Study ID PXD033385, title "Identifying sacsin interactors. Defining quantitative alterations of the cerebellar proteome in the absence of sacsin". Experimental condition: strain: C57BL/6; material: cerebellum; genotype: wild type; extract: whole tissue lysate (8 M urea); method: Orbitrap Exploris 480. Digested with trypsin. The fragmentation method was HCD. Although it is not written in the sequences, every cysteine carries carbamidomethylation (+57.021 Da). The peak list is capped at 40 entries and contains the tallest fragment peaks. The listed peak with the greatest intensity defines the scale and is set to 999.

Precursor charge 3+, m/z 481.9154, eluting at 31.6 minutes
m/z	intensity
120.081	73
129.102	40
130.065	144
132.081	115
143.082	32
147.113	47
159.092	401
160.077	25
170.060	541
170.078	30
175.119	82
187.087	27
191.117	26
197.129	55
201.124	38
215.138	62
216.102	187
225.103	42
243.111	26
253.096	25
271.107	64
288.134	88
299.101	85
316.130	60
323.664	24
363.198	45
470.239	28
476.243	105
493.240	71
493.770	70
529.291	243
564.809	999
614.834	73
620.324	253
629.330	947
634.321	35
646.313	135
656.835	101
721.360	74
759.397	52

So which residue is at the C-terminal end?
R, arginine.

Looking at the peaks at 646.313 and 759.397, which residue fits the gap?
The interval measures 113.084 and matches leucine or isoleucine (L/I), residue mass 113.084.

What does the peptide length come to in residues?
13 residues.

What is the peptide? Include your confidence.
WEAAARLPGESTR [0.99]

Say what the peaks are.
143.082  int(AA)
159.092  immonium W
175.119  y1
288.134  a2
316.130  b2
323.664  y6++
363.198  y3
476.243  p-NH3+++
493.770  y9++
529.291  y10++
564.809  y11++
620.324  y12-H2O++
629.330  y12++
646.313  y6
759.397  y7

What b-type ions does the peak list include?
b2.